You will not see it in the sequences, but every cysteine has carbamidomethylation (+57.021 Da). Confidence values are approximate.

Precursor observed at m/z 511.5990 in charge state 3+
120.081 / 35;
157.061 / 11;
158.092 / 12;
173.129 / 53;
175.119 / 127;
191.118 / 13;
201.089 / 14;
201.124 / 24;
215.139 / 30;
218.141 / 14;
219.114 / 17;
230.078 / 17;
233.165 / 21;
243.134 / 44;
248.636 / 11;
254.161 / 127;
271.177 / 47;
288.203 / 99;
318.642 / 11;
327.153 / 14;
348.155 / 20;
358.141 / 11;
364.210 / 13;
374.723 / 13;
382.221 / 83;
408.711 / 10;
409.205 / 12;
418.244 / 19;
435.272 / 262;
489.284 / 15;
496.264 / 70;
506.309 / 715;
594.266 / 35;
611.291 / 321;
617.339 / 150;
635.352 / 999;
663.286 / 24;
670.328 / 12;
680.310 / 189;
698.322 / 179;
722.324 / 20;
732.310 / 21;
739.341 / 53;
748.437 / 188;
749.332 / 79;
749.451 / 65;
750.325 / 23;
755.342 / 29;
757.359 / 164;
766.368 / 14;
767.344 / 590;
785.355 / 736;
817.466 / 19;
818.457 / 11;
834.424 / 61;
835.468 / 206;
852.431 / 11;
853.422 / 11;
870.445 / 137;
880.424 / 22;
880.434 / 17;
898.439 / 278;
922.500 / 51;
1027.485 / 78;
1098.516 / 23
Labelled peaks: [(175.119, "y1+"), (288.203, "y2+"), (435.272, "y3+"), (218.141, "y3++"), (506.309, "y4+"), (635.352, "y5+"), (748.437, "y6+"), (374.723, "y6++"), (835.468, "y7+"), (922.500, "y8+"), (254.161, "b2+"), (382.221, "b3+"), (496.264, "b4+"), (248.636, "b4++"), (611.291, "b5+"), (698.322, "b6+"), (785.355, "b7+"), (898.439, "b8+"), (1027.485, "b9+"), (1098.516, "b10+"), (158.092, "y1-NH3+"), (271.177, "y2-NH3+"), (489.284, "y4-NH3+"), (617.339, "y5-H2O+"), (817.466, "y7-H2O+"), (364.210, "b3-H2O+"), (594.266, "b5-NH3+"), (680.310, "b6-H2O+"), (767.344, "b7-H2O+"), (880.424, "b8-H2O+"), (670.328, "a6+"), (757.359, "a7+"), (870.445, "a8+"), (173.129, "int(SL-CO)"), (191.118, "int(AF-CO)"), (201.089, "int(EA)"), (201.124, "int(SL)"), (215.139, "int(LE-CO)"), (219.114, "int(AF)"), (230.078, "int(ND)"), (243.134, "int(LE)"), (348.155, "int(EAF)"), (120.081, "imm F")]
Proposed sequence: RPQNDSSLEAFIR (0.99)
Formula: C65H105N21O22 | Calculated mass: 1531.7743 Da | Mass error: +0.6 ppm | Intensity explained: 92% | Bonds covered: 11 of 12 | Order not fixed by the main ion series: R1-P2

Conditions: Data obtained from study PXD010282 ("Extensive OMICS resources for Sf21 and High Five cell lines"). The study's record names Spodoptera frugiperda and Trichoplusia ni. Proteolysis was carried out with trypsin. Multiply charged fragments may be listed at their singly charged m/z, since the data were charge-deconvoluted.